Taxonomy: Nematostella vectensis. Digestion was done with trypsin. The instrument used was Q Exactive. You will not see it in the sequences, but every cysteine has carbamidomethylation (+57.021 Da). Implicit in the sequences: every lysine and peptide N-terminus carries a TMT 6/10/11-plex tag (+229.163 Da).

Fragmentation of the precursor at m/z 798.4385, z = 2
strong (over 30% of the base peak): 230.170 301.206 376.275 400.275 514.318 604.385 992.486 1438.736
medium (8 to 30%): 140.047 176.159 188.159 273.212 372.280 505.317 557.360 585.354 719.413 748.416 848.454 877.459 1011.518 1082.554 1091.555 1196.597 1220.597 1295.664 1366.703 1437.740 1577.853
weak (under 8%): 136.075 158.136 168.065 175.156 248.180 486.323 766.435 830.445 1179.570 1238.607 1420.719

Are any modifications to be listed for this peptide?
The answer is no.

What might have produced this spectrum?
AVNAYEDVEK (99%)

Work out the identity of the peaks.
ion	m/z
imm. Y	136.075
cleaved tag	230.170
a1	273.212
b1	301.206
a2	372.280
y1	376.275
b2	400.275
a3	486.323
y2	505.317
b3	514.318
a4	557.360
b4	585.354
y3	604.385
y4	719.413
b5	748.416
y5-H2O	830.445
y5	848.454
b6	877.459
b7	992.486
y6	1011.518
y7	1082.554
b8	1091.555
y8-NH3	1179.570
y8	1196.597
b9	1220.597
y9	1295.664

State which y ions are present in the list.
y1, y2, y3, y4, y5, y6, y7, y8 and y9.

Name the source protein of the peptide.
Large ribosomal subunit protein uL4 C-terminal domain-containing protein (NEMVEDRAFT_v1g237610, A7SZ61), residues 171 to 180.

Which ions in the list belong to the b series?
b1, b2, b3, b4, b5, b6, b7, b8 and b9.

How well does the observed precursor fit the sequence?
Referenced to the computed m/z of 798.4377, the error is +1.0 ppm.